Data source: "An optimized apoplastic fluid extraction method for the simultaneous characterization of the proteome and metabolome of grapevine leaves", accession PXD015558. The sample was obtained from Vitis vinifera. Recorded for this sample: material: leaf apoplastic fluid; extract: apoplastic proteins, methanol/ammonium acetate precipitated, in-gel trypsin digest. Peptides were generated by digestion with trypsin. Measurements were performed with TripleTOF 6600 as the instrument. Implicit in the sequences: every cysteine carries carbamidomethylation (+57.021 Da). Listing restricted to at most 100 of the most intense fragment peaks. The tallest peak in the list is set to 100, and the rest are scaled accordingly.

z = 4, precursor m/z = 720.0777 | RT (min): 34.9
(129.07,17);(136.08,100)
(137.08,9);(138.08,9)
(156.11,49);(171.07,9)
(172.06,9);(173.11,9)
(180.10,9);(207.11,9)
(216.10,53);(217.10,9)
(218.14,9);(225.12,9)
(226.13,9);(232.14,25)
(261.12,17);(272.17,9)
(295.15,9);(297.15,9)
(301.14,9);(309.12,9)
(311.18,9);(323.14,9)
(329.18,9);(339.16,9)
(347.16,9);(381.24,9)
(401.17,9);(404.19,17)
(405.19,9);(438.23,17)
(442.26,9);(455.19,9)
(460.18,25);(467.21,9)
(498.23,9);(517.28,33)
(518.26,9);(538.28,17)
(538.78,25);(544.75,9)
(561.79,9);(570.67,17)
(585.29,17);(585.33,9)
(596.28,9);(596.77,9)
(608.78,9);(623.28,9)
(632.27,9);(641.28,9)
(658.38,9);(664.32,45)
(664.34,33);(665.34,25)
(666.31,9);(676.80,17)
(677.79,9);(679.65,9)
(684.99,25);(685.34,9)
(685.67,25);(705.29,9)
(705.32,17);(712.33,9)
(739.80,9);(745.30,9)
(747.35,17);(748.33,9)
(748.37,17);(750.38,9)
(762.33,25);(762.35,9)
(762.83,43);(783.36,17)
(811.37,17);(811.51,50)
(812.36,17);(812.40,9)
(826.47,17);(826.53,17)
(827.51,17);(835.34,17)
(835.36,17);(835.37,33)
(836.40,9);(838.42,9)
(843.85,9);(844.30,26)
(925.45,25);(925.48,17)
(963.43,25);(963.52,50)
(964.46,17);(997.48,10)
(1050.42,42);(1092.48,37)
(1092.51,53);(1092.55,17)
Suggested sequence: DTQGHGTHTSSTAAGNYVEGASYFGYAK
Match confidence: fairly confident
Mass error: +6.2 ppm | Neutral mass: 2876.282 Da | Stretches of unproven order: D1-T12, G20-A21, G25-Y26, A27-K28
Fragment ions: Imm-Y = 136.08, Imm-Y isotope = 137.08, GAS internal = 216.10, GAS internal isotope = 217.10, y2 = 218.14, QGH internal = 323.14, b12+++ = 404.19, y4 = 438.23, SYFG internal = 455.19, y5 = 585.29, y11++ = 596.28, b12-H2O++ = 596.77, b13-H2O++ = 632.27, b13++ = 641.28, b14++ = 676.80, y12++ = 677.79, b15++ = 705.29, y6 = 748.37, b16++ = 762.33, b16++ isotope = 762.83, b17-NH3++ = 835.34, y7 = 835.37, b17++ = 843.85, y9 = 963.43, y10 = 1092.51